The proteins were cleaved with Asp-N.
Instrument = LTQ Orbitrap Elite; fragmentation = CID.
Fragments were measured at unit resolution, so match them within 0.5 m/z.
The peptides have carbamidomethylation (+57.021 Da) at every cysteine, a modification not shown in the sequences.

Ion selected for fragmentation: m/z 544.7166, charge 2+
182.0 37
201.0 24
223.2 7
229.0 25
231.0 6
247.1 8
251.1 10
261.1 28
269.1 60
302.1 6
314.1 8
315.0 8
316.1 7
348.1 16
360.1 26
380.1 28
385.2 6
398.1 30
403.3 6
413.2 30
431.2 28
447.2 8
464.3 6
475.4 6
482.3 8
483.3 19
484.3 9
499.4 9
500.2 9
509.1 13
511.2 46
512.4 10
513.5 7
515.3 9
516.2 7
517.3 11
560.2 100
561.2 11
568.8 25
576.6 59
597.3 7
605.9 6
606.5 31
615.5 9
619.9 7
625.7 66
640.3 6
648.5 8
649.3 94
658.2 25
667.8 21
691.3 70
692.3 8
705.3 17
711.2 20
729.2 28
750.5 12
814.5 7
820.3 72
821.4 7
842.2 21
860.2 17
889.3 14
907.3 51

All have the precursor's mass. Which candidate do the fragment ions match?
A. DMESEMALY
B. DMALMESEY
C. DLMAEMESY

C fits best. How many b and y ions does each candidate match? 4 for A, 8 for B and 13 for C.

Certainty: 0.99
Fragment assignments: 560.2 is b5, 820.3 is b7, 691.3 is b6, 269.1 is y2, 907.3 is b8, 182.0 is y1, 398.1 is y3, 413.2 is b4-H2O, 729.2 is y6, 380.1 is y3-H2O, 431.2 is b4, 360.1 is b3, 229.0 is b2, 658.2 is y5, 201.0 is a2, 860.2 is y7, 889.3 is b8-H2O, 561.2 is b5 M+1, 251.1 is y2-H2O, 692.3 is b6 M+1, 821.4 is b7 M+1, 403.3 is a4, 640.3 is y5-H2O